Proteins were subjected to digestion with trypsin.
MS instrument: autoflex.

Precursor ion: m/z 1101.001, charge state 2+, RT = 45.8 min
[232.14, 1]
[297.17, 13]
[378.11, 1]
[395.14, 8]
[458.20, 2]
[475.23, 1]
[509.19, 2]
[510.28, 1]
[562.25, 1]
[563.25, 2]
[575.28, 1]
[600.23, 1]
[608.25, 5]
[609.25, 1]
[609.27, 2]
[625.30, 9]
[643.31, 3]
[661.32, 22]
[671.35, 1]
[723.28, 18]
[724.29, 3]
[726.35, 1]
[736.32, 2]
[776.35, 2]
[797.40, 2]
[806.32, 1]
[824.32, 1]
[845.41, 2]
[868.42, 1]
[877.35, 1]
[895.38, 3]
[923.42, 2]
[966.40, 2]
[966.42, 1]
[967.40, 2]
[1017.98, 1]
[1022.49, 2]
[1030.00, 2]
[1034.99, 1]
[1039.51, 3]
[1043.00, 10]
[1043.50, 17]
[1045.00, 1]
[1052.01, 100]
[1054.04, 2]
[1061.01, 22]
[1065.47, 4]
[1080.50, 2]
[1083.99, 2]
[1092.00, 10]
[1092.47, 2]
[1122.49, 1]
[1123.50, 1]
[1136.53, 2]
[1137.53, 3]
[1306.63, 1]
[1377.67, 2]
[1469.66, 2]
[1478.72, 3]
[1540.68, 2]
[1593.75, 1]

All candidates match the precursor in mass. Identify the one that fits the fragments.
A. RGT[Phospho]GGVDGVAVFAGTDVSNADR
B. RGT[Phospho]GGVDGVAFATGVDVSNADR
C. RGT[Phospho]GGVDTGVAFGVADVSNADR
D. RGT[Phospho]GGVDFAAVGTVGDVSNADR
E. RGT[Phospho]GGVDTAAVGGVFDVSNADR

Final answer: E, RGT[Phospho]GGVDTAAVGGVFDVSNADR. Matching b and y ions: 11 for A, 11 for B, 13 for C, 11 for D and 21 for E.

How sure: almost certain
Identified fragments: 297.17 (b3-H3PO4) | 378.11 (b3-NH3) | 395.14 (b3) | 458.20 (y4-NH3) | 475.23 (y4) | 509.19 (b5) | 510.28 (b6-H3PO4) | 562.25 (y5) | 608.25 (b6) | 625.30 (b7-H3PO4) | 643.31 (y6-H2O) | 661.32 (y6) | 723.28 (b7) | 726.35 (b8-H3PO4) | 776.35 (y7) | 797.40 (b9-H3PO4) | 806.32 (b8-H2O) | 824.32 (b8) | 868.42 (b10-H3PO4) | 877.35 (b9-H2O) | 895.38 (b9) | 923.42 (y8) | 966.40 (b10) | 1022.49 (y9) | 1052.01 (precursor-H3PO4²⁺) | 1065.47 (b11) | 1092.00 (precursor-H2O²⁺) | 1092.47 (precursor-NH3²⁺) | 1122.49 (b12) | 1123.50 (b12+i) | 1136.53 (y11) | 1137.53 (y11+i) | 1306.63 (y13) | 1377.67 (y14) | 1478.72 (y15) | 1540.68 (b16) | 1593.75 (y16)